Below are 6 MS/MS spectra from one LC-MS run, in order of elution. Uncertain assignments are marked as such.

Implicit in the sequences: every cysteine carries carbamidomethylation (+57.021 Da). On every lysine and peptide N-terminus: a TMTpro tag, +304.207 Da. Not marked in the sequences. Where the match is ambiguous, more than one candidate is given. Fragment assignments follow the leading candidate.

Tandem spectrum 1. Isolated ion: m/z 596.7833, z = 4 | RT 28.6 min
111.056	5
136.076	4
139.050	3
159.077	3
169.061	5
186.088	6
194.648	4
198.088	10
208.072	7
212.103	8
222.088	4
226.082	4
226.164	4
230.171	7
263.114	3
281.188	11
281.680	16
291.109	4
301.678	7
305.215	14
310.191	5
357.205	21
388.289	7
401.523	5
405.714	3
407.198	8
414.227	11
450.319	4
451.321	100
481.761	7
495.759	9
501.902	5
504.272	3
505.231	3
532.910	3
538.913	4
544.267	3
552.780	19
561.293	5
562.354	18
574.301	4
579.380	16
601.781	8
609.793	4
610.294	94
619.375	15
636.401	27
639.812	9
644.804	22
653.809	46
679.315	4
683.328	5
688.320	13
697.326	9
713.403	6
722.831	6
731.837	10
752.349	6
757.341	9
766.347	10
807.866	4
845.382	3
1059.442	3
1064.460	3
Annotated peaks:
y1 +K	451.32
y1++	226.16
y2 +Q	579.38
y3 +G	636.40
b3 +RHD	713.40
b3++	357.21
b4++ +N	414.23
b5++ +Y	495.76
b6++ +N	552.78
b7++ +D	610.29
b7+++	407.20
y2-NH3	562.35
y2-NH3++	281.68
y3-NH3	619.38
y3-NH3++	310.19
b4-NH3++	405.71
b6-NH3++	544.27
b7-NH3++	601.78
b8-H3PO4++	644.80
b9-H3PO4++	688.32
b10-H3PO4++	731.84
TG internal	159.08
GQ internal	186.09
imm(Y)	136.08
cleaved tag	305.22
Proposed peptide: RHDNYNDS(ph)SSSTGQK, very weak; or RHDNYNDSSS(ph)STGQK, very weak; or RHDNYNDSS(ph)SSTGQK, very weak
Organism: Plasmodium falciparum
Measured neutral mass: 2383.104 Da

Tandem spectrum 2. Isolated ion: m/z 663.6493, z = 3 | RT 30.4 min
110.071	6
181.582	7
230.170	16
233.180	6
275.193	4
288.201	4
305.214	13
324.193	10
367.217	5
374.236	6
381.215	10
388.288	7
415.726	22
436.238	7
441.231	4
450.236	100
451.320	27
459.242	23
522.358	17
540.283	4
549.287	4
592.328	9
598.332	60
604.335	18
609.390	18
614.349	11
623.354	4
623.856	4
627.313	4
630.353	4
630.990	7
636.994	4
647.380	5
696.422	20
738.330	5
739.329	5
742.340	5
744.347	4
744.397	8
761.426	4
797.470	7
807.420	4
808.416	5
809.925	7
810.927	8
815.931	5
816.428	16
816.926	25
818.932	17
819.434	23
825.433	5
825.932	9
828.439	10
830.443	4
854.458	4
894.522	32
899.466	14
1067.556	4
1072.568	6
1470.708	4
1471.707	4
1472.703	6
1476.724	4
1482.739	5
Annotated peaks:
y1 +K	451.32
y2 +A	522.36
y3 +S	609.39
y4 +S	696.42
y5 +T	797.47
y6 +P	894.52
b3 +ARD	647.38
b3++	324.19
b5 +GG	761.43
b5++	381.22
b3-NH3	630.35
b5-NH3	744.40
b6-H3PO4	830.44
b6-H3PO4++	415.73
prec-H3PO4+++	630.99
cleaved tag	305.21
Proposed peptide: ARDGGS(ph)S(ph)PTSSAK, very strong
Bonds covered: 8 of 12
Organism: Plasmodium falciparum
Measured neutral mass: 1987.926 Da

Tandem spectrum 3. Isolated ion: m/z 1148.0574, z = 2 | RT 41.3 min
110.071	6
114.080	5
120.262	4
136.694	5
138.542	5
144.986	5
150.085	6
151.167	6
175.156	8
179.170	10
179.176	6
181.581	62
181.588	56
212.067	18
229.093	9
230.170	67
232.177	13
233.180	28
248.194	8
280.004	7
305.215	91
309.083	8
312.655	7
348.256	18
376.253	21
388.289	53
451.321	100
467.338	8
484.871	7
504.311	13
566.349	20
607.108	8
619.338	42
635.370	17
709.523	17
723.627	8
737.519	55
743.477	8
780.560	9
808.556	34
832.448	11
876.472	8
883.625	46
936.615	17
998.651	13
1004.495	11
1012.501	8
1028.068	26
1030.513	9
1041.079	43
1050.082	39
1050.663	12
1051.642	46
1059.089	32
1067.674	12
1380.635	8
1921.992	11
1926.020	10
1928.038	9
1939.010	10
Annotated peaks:
y1 +K	451.32
y2 +D	566.35
b1 +K	737.52
b2 +A	808.56
b3 +Q	936.62
b4 +D	1051.64
y3-H3PO4	635.37
a1	709.52
a2	780.56
cleaved tag	305.22
Proposed peptide: KAQDES(ph)NTS(ph)DK, moderate; or KAQDESNT(ph)S(ph)DK, very weak
Organism: Plasmodium falciparum
Measured neutral mass: 2294.100 Da

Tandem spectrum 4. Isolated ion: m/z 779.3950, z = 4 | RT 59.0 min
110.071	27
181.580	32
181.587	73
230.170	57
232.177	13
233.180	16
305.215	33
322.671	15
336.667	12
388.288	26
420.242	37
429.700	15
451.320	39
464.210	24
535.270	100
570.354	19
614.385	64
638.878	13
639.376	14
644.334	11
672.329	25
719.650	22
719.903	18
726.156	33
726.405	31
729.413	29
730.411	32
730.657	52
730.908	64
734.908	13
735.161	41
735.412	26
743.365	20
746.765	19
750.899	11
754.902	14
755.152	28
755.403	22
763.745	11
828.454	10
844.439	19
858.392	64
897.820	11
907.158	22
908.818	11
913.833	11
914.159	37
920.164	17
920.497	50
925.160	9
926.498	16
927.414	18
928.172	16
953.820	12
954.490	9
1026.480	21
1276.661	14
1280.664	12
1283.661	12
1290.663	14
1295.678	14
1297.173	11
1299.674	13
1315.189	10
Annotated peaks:
y1 +K	451.32
y2 +Y	614.39
y3 +D	729.41
y4 +D	844.44
y5++ +K	638.88
y6+++ +K	570.35
y13++	1290.66
b1 +D	420.24
b2 +D	535.27
b3 +H	672.33
b3++	336.67
b4 +A	743.37
b5 +D	858.39
b5++	429.70
b6-H3PO4	927.41
b6-H3PO4++	464.21
b7-H3PO4	1026.48
a3	644.33
prec-H3PO4++++	754.90
imm(H)	110.07
cleaved tag	305.22
y5++ isotope	639.38
prec-H3PO4++++ isotope	755.15
prec-H3PO4++++ 2nd isotope	755.40
Proposed peptide: DDHADS(ph)VT(ph)TKKDDYK, weak; or DDHADS(ph)VTT(ph)KKDDYK, weak
Organism: Plasmodium falciparum
Measured neutral mass: 3113.551 Da

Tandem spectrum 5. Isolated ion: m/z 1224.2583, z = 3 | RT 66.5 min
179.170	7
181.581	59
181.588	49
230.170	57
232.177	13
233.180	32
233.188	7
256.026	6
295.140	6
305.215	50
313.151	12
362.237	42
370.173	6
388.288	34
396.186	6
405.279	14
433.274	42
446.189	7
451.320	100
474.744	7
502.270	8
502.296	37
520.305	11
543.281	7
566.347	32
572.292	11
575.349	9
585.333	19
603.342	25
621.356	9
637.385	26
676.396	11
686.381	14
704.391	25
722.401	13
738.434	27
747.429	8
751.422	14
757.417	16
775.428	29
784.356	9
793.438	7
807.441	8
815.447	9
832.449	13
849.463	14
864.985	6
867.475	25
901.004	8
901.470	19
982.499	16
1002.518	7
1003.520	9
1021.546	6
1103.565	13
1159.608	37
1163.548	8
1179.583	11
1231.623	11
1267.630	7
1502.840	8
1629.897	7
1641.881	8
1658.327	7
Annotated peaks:
y1 +K	451.32
y2 +D	566.35
y3 +A	637.39
y4 +T	738.43
y5 +E	867.48
y6 +D	982.50
y8++ +SK	751.42
y9 +Q	1629.90
y9++	815.45
y10++ +V	864.99
y14++	1021.55
b1 +G	362.24
b2 +A	433.27
b3 +S	520.31
b4 +T	621.36
b5 +T	722.40
b6 +A	793.44
y5-H2O	849.46
b3-H2O	502.30
b4-H2O	603.34
b5-H2O	704.39
b6-H2O	775.43
b7-H2O	832.45
a2	405.28
cleaved tag	305.22
Proposed peptide: GASTTAGS(ph)T(ph)TGATTGANAVQSKDETADK, very weak; or GASTTAGS(ph)TT(ph)GATTGANAVQSKDETADK, very weak; or GASTTAGS(ph)TTGAT(ph)TGANAVQSKDETADK, very weak; or GASTTAGS(ph)TTGATT(ph)GANAVQSKDETADK, very weak
Measured neutral mass: 3669.753 Da

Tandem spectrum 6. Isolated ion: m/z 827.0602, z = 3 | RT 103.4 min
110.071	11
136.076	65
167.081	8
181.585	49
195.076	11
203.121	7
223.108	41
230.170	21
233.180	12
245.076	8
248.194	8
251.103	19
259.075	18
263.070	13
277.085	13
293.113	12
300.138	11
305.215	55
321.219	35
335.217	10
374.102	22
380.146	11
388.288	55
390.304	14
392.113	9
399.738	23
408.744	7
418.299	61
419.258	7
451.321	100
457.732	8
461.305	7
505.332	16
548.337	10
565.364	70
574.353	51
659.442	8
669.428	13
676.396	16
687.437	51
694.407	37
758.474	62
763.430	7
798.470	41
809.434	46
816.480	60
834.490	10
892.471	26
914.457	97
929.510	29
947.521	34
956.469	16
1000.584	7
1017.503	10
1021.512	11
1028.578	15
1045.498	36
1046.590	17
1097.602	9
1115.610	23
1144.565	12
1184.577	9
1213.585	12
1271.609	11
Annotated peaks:
y1 +K	451.32
y2 +N	565.36
y3 +E	694.41
y4 +D	809.43
y5 +M(ox)	956.47
b1 +I	418.30
b2 +S	505.33
b5 +S(ph)IE	914.46
b6 +M	1045.50
b7 +V	1144.57
y2-NH3	548.34
y3-H2O	676.40
y5-CH4SO	892.47
y6-CH4SO	1021.51
y7-CH4SO	1184.58
y8-CH4SO	1271.61
b3-H3PO4	574.35
b4-H3PO4	687.44
b5-H3PO4	816.48
b6-H3PO4	947.52
b7-H3PO4	1046.59
b8-H2O	1213.59
a1	390.30
a6	1017.50
SY-CO internal	223.11
DE internal	245.08
SY internal	251.10
EM(ox)-H2O internal	259.08
M(ox)D internal	263.07
EM(ox) internal	277.09
YE internal	293.11
EM(ox)D-H2O internal	374.10
SYE internal	380.15
EM(ox)D internal	392.11
imm(Y)	136.08
cleaved tag	305.22
Proposed peptide: ISS(ph)IEMVSYEM(ox)DENK, very strong
Bonds covered: 10 of 14
Organism: Plasmodium falciparum
Measured neutral mass: 2478.159 Da

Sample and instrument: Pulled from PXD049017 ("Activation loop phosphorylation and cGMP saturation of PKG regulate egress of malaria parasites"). Derived from Plasmodium falciparum 3D7. The study examines how stimulation loop phosphorylation (T695) and cGMP binding regulate the Plasmodium falciparum cGMP-dependent protein kinase PKG during egress. Schizonts from a PKG-GFP control line and rapamycin-treated T695A and T695E mutant lines were synchronised with compound 2, released for 15 minutes, and profiled by TMTpro 18-plex phosphoproteomics. All conditions are mixed in each run. Sample conditions: strain: 3D7; material: schizonts; treatment: compound 2 for 2 h then washout for 15 min; extract: phosphopeptides (SMOAC TiO2 and Fe-NTA), high pH reversed-phase fraction; tmt mix: PKG-GFP control, pkg T695A and pkg T695E lines (rapamycin treated), 3 biological x 2 technical replicates; fraction: 4. Peptides were generated by digestion with trypsin. Fragmentation by HCD; spectra measured on Orbitrap Eclipse.